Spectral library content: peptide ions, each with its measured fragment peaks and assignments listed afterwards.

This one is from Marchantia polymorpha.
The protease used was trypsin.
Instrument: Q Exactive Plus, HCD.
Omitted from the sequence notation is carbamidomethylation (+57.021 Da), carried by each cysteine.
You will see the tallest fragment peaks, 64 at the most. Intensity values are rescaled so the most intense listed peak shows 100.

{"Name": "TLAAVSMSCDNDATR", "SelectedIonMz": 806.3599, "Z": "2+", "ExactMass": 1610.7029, "mzs": [101.07, 101.09, 102.06, 120.08, 128.49, 129.06, 129.10, 130.09, 136.07, 140.95, 143.08, 165.04, 169.10, 170.69, 170.95, 175.12, 187.14, 201.12, 206.02, 215.10, 215.14, 228.13, 242.15, 249.16, 258.11, 258.14, 268.17, 276.17, 285.82, 286.18, 299.17, 301.19, 306.16, 325.18, 344.14, 347.20, 348.51, 357.21, 408.22, 428.29, 438.27, 456.28, 508.22, 576.27, 851.32, 867.39, 925.42, 938.36, 1053.48, 1060.99, 1069.40, 1071.50, 1072.49, 1156.43, 1255.50, 1326.52, 1338.69, 1397.58], "intensities": [12, 5, 5, 8, 6, 6, 16, 6, 6, 4, 8, 4, 4, 5, 5, 15, 33, 5, 5, 5, 30, 8, 7, 5, 7, 4, 5, 5, 5, 42, 9, 16, 10, 7, 6, 13, 6, 36, 10, 6, 9, 7, 6, 10, 13, 5, 7, 38, 6, 6, 24, 6, 7, 100, 28, 14, 6, 21], "annotation": ["", "", "", "", "", "", "", "", "", "", "internal AA", "", "", "", "", "y1", "a2", "", "", "", "b2", "", "internal AAV", "", "", "internal AVS", "b3-H2O", "y2", "", "b3", "", "", "", "", "", "y3", "", "b4", "", "a5", "b5-H2O", "b5", "", "y5", "y7", "", "", "y8", "", "", "y9", "", "", "y10", "y11", "", "", "y13"]}
How sure: 99%

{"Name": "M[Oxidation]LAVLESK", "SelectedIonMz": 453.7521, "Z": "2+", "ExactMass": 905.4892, "mzs": [120.08, 124.11, 129.10, 130.03, 130.09, 141.10, 143.12, 147.11, 148.04, 148.18, 152.52, 169.13, 171.08, 171.11, 173.13, 188.10, 197.13, 213.12, 216.10, 216.13, 218.15, 228.97, 233.13, 234.14, 240.13, 240.17, 243.13, 261.13, 263.14, 266.87, 268.17, 284.20, 294.18, 312.16, 312.19, 331.23, 332.16, 345.18, 363.19, 376.22, 383.19, 385.23, 413.24, 421.75, 431.23, 458.26, 476.27, 480.31, 505.30, 510.47, 536.30, 563.33, 575.34, 593.36, 609.36, 628.37, 646.37, 678.36, 682.06, 692.43, 759.46, 769.44, 869.47, 897.75], "intensities": [7, 7, 21, 5, 8, 8, 5, 18, 4, 3, 3, 36, 3, 8, 7, 4, 8, 3, 3, 8, 3, 3, 100, 64, 6, 4, 9, 31, 4, 3, 13, 12, 12, 3, 5, 7, 16, 20, 18, 3, 3, 28, 5, 40, 5, 3, 31, 3, 4, 3, 6, 4, 29, 11, 7, 3, 64, 4, 4, 4, 13, 31, 3, 3], "annotation": ["", "", "y1-H2O", "", "y1-NH3", "", "internal AV-CO", "y1", "", "", "", "", "", "internal AV", "", "", "b2-CH4SO", "", "", "y2-H2O", "", "", "a2", "y2", "", "", "internal LE", "b2", "", "", "b3-CH4SO", "internal LAV", "", "", "", "", "b3", "y3-H2O", "y3", "", "", "", "internal AVLE", "precursor-CH4SO 2+", "b4", "y4-H2O", "y4", "b5-CH4SO", "", "", "", "", "y5", "", "b6-CH4SO", "y6-H2O", "y6", "", "", "", "y7", "", "", ""]}
How sure: 99%

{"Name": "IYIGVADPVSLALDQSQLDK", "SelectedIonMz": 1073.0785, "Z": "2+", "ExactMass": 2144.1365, "mzs": [101.07, 104.05, 120.08, 129.10, 136.08, 147.11, 155.08, 172.07, 175.12, 183.15, 185.17, 197.13, 213.16, 226.12, 226.15, 244.16, 249.16, 254.15, 270.18, 277.15, 301.11, 341.22, 343.16, 390.23, 405.25, 433.24, 447.26, 454.21, 456.24, 475.01, 504.27, 518.33, 546.33, 590.31, 707.38, 718.37, 779.93, 780.06, 780.43, 806.90, 833.40, 907.00, 950.47, 982.46, 1017.50, 1024.01, 1121.60, 1130.59, 1163.53, 1211.57, 1217.62, 1243.57, 1362.72, 1413.75, 1528.77, 1558.85, 1559.87, 1560.85, 1599.82, 1600.78, 1698.86, 1755.89, 1897.27, 1898.76], "intensities": [10, 10, 16, 15, 33, 13, 13, 12, 12, 11, 10, 14, 12, 10, 10, 23, 39, 11, 12, 59, 13, 14, 11, 10, 12, 28, 14, 22, 18, 10, 10, 13, 15, 11, 12, 20, 11, 13, 22, 15, 21, 16, 12, 12, 26, 13, 11, 11, 16, 15, 31, 12, 11, 100, 42, 40, 52, 14, 47, 16, 15, 17, 11, 10], "annotation": ["Imm-Q", "", "", "y1-H2O", "Imm-Y", "y1", "", "", "", "", "", "internal PV", "", "", "", "", "a2", "", "internal IGV", "b2", "", "internal IGVA", "internal GVAD", "b3", "", "internal YIGV", "b4", "", "", "", "", "a5", "b5", "y5", "y13 2+", "y6", "", "", "", "", "y7", "", "", "", "", "", "", "y10", "", "", "y11", "", "", "y13", "y14", "", "", "", "y15", "", "y16", "y17", "", ""]}
How sure: 99%

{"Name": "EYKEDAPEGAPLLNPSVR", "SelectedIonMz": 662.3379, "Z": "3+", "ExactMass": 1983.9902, "mzs": [102.06, 115.09, 116.07, 120.08, 129.10, 136.08, 155.08, 175.12, 183.15, 199.11, 211.14, 227.10, 229.64, 247.11, 265.12, 284.12, 324.23, 327.17, 355.16, 408.18, 417.18, 438.27, 441.25, 444.21, 448.27, 458.27, 472.70, 501.22, 510.22, 524.74, 532.24, 545.74, 555.29, 572.31, 598.27, 632.29, 647.26, 685.40, 696.36, 700.29, 718.30, 727.32, 736.31, 747.32, 757.35, 775.33, 798.35, 798.48, 808.42, 878.50, 894.39, 895.53, 951.41, 966.57, 1001.42, 1019.43, 1023.59, 1044.45, 1048.46, 1062.46, 1072.45, 1090.46, 1091.45, 1152.63], "intensities": [3, 3, 4, 18, 8, 6, 4, 9, 32, 5, 28, 14, 4, 3, 5, 17, 7, 2, 10, 5, 2, 6, 4, 6, 68, 38, 4, 4, 4, 47, 3, 3, 3, 41, 4, 4, 4, 57, 2, 3, 22, 5, 11, 4, 3, 3, 7, 22, 3, 3, 3, 100, 10, 2, 7, 7, 6, 3, 13, 3, 9, 14, 6, 2], "annotation": ["a1", "", "", "", "", "Imm-Y", "", "y1", "internal PL-CO", "internal PE-CO", "internal PL", "internal PE", "y4 2+", "", "a2", "internal DAP", "internal PLL", "", "internal APEG", "b7-H2O 2+", "", "", "y4-NH3", "internal KEDA", "y8 2+", "y4", "b8-H2O 2+", "b9-H2O 2+", "b9 2+", "", "b4-H2O", "b10 2+", "y5-NH3", "y5", "", "", "b5-H2O", "y6", "", "", "b6-H2O", "", "b6", "", "", "", "", "y7", "", "y8-NH3", "", "y8", "", "y9", "b9-H2O", "b9", "y10", "", "", "", "b10-H2O", "b10", "", "y11"]}
How sure: 99%